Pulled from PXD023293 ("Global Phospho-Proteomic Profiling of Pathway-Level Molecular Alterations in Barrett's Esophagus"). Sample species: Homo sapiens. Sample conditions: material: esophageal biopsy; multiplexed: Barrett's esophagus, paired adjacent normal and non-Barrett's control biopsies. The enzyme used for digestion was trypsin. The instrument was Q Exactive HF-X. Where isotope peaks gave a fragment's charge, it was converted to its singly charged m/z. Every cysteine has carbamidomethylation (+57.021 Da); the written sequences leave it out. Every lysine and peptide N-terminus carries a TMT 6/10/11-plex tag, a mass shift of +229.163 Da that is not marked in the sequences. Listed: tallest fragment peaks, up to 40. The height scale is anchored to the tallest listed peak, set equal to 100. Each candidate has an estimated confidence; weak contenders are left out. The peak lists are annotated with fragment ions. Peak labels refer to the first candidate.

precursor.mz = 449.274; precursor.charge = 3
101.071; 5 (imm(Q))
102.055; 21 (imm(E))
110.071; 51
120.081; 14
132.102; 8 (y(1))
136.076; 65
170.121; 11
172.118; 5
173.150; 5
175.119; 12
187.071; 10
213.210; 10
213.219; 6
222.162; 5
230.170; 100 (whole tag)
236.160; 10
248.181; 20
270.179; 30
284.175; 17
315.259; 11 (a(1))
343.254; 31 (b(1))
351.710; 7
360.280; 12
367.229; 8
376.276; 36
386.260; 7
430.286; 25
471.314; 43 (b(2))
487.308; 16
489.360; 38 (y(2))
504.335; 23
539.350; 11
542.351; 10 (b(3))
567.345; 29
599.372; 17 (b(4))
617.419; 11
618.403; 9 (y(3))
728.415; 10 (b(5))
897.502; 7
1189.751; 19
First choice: IQAGEEKL (near certain, 98%)
PTMs: only the fixed ones; Chemical formula: C54[13C]8H106N12[15N]2O18; Calculated monoisotopic mass: 1344.8019 Da; Share of listed intensity explained: 39%; Source protein: Long-chain fatty acid transport protein 4 (SLC27A4, Q6P1M0); Taxon: Homo sapiens; Measured neutral mass: 1344.800 Da